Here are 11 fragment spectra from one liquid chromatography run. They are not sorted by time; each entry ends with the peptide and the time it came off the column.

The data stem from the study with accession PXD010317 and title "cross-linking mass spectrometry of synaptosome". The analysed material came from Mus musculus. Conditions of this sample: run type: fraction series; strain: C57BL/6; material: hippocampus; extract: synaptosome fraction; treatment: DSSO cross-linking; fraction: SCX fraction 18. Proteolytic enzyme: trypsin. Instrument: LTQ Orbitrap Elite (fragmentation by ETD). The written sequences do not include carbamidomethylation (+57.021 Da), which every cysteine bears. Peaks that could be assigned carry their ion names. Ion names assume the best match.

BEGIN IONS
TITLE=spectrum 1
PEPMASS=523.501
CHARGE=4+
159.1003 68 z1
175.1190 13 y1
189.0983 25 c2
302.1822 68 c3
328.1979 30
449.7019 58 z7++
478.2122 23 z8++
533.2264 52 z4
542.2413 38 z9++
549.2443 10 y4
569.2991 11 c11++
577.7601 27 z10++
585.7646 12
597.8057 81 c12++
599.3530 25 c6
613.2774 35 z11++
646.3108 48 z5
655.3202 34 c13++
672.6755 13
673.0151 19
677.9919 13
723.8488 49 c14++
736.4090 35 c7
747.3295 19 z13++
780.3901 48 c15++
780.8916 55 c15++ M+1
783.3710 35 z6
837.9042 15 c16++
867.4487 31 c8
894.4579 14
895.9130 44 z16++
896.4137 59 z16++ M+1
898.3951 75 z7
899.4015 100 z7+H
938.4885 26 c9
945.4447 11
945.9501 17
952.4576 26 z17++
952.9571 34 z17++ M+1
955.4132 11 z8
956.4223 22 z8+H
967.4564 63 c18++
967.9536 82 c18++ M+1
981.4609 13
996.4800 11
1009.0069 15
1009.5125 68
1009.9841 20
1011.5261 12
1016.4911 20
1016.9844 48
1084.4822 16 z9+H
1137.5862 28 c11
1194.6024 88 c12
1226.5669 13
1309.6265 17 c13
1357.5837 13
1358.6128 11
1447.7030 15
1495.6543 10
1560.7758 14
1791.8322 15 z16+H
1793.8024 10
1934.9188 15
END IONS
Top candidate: NGLSPIHMAAQGDHLDCVR
Assignment confidence: high, 99%
Close rivals: n/a
Recorded at 84.3 min

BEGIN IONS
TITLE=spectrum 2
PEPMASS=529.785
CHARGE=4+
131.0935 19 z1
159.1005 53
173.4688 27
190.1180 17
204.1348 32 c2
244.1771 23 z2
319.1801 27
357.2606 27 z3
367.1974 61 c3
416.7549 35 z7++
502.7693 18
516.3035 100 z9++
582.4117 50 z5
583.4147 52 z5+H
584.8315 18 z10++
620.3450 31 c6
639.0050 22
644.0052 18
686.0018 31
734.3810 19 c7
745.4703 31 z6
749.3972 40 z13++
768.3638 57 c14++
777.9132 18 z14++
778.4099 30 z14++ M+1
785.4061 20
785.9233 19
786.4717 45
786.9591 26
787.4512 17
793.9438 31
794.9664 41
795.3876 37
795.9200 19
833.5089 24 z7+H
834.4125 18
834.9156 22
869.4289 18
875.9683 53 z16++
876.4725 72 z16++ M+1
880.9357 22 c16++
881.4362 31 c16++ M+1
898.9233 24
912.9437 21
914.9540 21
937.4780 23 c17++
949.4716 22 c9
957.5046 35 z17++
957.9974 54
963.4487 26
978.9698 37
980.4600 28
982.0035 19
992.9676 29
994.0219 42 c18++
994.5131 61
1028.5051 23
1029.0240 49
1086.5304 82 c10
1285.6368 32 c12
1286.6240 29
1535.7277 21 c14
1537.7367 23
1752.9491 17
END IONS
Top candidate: SVYVPGNNTHQASYKPLLK
Assignment confidence: high, 99%
Close rivals: n/a
Recorded at 74.0 min

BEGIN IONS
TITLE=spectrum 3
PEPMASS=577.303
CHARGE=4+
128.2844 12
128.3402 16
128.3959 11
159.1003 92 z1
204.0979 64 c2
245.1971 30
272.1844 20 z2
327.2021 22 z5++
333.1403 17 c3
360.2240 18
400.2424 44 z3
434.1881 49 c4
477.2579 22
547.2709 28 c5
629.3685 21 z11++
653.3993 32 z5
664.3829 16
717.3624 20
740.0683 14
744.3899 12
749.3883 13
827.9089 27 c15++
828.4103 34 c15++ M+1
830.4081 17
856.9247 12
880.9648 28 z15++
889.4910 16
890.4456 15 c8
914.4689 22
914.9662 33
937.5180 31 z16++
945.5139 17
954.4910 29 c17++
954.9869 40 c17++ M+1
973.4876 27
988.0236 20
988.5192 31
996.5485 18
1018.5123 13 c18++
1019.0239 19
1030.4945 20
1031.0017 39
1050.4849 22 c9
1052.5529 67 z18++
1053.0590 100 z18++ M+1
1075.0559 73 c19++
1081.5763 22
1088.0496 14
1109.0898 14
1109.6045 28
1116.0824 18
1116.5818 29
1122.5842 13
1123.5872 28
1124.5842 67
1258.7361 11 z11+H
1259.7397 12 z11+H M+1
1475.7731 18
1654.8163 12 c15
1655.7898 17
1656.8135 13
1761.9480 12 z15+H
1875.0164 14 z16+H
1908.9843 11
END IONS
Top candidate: EGETLELTCLVTGHPRPQIR
Assignment confidence: high, 99%
Close rivals: n/a
Recorded at 108.2 min

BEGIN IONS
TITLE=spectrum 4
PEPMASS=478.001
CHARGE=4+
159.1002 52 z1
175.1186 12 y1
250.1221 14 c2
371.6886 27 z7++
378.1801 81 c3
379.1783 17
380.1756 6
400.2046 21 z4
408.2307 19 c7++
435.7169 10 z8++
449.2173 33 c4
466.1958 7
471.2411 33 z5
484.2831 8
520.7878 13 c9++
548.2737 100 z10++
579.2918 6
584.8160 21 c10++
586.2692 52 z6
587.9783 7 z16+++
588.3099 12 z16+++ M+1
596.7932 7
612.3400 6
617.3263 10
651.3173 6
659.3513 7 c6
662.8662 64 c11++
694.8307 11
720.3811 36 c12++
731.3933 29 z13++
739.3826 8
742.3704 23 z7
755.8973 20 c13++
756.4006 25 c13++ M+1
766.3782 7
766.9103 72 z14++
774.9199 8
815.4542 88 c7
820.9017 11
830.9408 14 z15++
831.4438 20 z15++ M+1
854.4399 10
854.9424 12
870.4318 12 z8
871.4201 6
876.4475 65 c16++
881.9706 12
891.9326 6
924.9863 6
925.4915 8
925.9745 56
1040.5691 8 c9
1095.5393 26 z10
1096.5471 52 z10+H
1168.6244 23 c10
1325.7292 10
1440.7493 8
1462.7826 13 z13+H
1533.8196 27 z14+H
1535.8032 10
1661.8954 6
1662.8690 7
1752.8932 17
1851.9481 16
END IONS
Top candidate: MTQALPRQPQRDASPGR
Assignment confidence: high, 99%
Close rivals: n/a
Recorded at 42.6 min

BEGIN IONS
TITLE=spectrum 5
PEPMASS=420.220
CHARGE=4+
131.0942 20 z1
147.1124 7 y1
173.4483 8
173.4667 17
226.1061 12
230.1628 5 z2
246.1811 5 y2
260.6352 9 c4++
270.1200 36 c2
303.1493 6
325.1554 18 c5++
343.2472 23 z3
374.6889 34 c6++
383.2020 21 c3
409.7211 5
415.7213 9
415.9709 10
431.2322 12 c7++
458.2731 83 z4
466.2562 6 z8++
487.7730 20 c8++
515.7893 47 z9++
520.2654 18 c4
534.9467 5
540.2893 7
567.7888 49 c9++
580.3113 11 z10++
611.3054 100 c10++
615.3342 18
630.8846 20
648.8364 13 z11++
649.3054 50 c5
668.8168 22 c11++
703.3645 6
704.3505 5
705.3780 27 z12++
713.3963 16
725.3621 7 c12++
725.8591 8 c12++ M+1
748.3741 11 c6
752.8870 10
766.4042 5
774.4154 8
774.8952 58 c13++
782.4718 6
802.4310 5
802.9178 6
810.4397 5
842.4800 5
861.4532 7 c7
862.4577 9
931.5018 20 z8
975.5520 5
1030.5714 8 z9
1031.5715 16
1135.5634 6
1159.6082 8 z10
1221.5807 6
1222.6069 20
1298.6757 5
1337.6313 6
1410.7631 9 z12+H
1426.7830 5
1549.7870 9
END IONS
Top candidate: DHLHEVLLCSDLVK
Assignment confidence: high, 99%
Close rivals: n/a
Recorded at 98.2 min

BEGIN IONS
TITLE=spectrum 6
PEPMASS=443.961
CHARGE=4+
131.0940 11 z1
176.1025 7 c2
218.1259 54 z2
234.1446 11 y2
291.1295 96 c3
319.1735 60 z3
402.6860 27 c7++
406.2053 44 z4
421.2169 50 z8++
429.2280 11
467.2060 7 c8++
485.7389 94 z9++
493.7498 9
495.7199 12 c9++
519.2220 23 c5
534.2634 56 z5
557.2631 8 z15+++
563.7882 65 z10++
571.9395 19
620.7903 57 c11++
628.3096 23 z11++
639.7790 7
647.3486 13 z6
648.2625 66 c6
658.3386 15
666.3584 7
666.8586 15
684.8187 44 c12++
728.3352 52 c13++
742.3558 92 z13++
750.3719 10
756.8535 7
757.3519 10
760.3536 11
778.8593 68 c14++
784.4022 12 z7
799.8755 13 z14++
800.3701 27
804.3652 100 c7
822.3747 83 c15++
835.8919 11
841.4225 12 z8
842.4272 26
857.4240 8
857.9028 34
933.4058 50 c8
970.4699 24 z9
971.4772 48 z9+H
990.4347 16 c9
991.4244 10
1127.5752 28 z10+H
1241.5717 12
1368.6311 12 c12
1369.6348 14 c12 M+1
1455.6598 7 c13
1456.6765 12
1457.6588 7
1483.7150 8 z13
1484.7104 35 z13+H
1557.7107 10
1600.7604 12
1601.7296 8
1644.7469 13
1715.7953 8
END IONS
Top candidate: SADMPEREGHLQSTSK
Assignment confidence: high, 99%
Close rivals: n/a
Recorded at 35.9 min

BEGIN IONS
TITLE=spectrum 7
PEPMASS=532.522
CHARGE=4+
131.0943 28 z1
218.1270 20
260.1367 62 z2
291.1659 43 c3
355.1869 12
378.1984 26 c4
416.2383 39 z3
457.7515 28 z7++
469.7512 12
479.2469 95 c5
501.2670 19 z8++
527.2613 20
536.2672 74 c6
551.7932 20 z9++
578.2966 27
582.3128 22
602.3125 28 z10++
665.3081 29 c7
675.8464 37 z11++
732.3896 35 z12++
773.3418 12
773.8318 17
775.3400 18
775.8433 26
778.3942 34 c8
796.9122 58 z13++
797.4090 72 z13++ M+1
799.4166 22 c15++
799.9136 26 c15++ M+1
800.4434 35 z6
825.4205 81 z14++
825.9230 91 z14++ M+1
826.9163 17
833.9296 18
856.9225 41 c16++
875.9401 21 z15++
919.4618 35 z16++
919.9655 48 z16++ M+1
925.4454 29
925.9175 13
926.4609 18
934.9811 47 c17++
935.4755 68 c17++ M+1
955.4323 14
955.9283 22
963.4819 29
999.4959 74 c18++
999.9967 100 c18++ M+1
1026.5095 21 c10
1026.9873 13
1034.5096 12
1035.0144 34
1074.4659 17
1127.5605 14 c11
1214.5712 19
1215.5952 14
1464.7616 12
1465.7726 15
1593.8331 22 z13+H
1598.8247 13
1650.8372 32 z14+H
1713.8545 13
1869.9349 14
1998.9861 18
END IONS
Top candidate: VSSSTGEIFTTSNRIDREK
Assignment confidence: high, 99%
Close rivals: n/a
Recorded at 71.4 min

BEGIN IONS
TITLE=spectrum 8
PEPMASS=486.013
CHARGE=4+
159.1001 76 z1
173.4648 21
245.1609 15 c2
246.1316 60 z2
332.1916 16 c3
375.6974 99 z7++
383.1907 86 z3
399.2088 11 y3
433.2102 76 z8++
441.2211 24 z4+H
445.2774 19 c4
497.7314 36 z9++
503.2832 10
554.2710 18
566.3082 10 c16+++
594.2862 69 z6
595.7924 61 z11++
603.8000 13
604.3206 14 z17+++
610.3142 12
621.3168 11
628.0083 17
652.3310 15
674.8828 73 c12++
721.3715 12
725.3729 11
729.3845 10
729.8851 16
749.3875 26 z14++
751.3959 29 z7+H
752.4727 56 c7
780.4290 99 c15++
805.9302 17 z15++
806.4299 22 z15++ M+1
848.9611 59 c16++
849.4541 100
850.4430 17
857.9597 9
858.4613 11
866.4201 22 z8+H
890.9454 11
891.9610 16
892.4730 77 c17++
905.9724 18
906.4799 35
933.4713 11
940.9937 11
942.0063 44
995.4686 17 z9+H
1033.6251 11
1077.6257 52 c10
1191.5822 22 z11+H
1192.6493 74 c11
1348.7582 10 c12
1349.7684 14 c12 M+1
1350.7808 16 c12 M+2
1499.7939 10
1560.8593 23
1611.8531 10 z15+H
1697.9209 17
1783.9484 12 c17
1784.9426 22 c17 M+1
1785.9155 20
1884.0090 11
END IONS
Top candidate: NLSLLPPVPEDRGPGHSR
Assignment confidence: high, 99%
Close rivals: n/a
Recorded at 92.9 min

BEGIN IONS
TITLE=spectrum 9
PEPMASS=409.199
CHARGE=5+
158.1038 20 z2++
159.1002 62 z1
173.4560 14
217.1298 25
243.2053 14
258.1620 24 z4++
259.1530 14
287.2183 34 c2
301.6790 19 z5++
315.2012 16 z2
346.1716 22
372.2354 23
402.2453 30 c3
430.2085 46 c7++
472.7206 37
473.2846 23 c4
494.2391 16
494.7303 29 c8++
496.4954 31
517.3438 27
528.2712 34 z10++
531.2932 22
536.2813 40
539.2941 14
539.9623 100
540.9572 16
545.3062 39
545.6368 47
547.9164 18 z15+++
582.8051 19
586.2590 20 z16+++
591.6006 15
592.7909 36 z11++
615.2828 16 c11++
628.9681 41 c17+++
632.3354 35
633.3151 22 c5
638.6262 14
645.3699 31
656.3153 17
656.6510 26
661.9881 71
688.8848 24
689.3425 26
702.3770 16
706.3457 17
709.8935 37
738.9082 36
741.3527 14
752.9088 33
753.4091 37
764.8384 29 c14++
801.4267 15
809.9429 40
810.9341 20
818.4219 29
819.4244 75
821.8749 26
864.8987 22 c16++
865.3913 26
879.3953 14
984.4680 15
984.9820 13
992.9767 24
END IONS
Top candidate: LRDACEPESGPDPSTVRR
Assignment confidence: high, 99%
Close rivals: n/a
Recorded at 44.2 min

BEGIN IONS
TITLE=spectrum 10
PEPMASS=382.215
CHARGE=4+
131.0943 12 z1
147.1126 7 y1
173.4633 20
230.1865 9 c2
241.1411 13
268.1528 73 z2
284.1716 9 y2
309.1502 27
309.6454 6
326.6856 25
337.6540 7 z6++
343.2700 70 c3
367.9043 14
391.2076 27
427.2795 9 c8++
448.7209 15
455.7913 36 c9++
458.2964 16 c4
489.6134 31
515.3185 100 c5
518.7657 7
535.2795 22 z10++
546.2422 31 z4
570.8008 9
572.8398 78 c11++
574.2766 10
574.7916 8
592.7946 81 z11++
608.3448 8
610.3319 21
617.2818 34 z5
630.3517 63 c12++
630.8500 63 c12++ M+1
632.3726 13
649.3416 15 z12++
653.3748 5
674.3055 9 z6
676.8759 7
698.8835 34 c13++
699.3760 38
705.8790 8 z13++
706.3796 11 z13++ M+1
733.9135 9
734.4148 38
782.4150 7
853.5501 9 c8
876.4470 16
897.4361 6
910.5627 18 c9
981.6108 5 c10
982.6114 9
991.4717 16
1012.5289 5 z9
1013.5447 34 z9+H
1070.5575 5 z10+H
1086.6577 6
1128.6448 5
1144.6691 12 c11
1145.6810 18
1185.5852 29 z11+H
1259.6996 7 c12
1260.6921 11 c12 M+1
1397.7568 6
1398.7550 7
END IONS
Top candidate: VLLDGKPIGAYDHK
Assignment confidence: high, 99%
Close rivals: n/a
Recorded at 73.4 min

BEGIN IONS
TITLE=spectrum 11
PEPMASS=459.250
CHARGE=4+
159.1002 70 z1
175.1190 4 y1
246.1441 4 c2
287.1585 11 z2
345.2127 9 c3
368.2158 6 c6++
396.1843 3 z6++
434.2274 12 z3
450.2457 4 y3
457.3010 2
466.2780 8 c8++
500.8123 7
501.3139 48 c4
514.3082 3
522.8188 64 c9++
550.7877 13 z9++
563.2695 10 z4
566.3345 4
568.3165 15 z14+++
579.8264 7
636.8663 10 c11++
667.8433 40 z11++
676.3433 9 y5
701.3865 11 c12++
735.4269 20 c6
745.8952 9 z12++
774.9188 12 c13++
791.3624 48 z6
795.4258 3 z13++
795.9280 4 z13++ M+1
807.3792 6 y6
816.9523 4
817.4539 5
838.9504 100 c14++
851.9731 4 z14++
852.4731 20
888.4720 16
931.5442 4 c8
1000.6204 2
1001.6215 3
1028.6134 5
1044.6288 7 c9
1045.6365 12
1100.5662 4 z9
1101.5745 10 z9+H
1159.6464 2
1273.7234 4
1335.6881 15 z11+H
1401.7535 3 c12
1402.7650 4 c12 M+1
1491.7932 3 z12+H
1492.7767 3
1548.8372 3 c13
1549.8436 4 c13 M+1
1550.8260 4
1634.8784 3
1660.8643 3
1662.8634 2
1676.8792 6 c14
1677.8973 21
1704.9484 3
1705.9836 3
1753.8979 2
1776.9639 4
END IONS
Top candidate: DLVRHPVPLMPEFQR
Assignment confidence: high, 99%
Close rivals: n/a
Recorded at 105.4 min